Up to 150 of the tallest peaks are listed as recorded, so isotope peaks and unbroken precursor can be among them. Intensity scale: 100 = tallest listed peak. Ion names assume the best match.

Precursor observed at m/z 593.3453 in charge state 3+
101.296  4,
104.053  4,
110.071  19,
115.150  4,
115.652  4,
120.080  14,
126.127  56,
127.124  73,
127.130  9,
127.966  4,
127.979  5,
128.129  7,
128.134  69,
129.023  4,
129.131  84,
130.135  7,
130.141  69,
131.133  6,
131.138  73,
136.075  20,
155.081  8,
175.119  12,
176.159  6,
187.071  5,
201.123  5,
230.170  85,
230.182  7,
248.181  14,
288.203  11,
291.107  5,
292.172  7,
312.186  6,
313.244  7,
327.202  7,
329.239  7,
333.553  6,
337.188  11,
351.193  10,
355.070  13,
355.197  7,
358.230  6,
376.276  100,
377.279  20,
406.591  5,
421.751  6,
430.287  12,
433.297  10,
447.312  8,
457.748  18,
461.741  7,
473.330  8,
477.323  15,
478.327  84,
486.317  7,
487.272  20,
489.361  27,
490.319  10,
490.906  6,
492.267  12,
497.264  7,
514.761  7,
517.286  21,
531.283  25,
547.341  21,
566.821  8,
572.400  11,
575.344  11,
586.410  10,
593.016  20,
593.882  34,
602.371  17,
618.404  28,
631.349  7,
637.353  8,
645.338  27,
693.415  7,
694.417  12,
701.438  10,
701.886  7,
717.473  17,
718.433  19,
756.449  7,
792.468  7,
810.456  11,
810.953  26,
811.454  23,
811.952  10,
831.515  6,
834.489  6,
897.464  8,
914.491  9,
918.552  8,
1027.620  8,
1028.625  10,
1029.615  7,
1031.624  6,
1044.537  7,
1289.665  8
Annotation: 376.276 (y1), 489.361 (y2), 618.404 (y3), 717.473 (y4), 351.193 (b4++), 914.491 (b6), 457.748 (b6++), 531.283 (b7++), 1289.665 (b9), 645.338 (b9++), 701.886 (b10++), 897.464 (b6-NH3), 1044.537 (b7-NH3), 120.080 (imm. F), 230.170 (tag ion), 126.127 (reporter ion), 127.124 (reporter ion), 127.130 (reporter ion), 128.129 (reporter ion), 128.134 (reporter ion), 129.131 (reporter ion), 130.135 (reporter ion), 130.141 (reporter ion), 131.133 (reporter ion), 131.138 (reporter ion), 377.279 (y1 M+1)
Call: (tmt)-GREEVNFVEIK(tmt)
Assignment confidence: near certain, 99%
Cleavages seen: 6 of 10
Source protein: Proline rich mitotic checkpoint control factor (PRCC, A0ABI7X3J2)
Residues: 404-414
Precursor neutral mass: 1777.014 Da
Residues the ladder does not order: G1-E4, V5-N6

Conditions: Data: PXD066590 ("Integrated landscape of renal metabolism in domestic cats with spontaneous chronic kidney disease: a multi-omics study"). Origin (species): Felis catus. Sample details: material: kidney cortex. The sample was digested using trypsin. Acquired on Orbitrap Fusion Lumos.